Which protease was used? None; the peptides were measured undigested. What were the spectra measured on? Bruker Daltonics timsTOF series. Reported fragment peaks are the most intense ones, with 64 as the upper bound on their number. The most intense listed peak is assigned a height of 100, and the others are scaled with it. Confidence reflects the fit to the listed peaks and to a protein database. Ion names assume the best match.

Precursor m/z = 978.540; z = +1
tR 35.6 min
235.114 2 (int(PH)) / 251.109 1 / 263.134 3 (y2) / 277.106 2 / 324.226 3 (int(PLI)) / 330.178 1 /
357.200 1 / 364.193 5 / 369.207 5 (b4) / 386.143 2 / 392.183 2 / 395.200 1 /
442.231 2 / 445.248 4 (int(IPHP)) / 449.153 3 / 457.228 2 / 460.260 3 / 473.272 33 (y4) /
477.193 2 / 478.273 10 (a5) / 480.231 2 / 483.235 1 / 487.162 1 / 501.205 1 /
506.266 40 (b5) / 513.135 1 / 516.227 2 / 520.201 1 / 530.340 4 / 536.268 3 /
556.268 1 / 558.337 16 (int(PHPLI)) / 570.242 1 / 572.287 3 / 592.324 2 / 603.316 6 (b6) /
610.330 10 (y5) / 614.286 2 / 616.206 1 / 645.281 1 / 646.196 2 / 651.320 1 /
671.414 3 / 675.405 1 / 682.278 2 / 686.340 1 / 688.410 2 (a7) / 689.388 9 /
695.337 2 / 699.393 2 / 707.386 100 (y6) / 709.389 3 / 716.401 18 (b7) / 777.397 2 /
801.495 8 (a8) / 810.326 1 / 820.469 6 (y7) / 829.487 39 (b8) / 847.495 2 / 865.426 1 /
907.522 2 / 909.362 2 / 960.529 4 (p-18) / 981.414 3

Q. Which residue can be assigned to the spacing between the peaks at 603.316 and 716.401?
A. They sit 113.085 apart, and that matches leucine or isoleucine (L/I) (residue mass 113.084).

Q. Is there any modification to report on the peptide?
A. None.

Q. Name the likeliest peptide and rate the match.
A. SAIPHPLIM
Match probability: 99%

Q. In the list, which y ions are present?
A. y2, y4, y5, y6 and y7.

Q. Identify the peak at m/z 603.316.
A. The ion at m/z 603.316 is b6, corresponding to the first 6 residues (SAIPHP), charge 1+.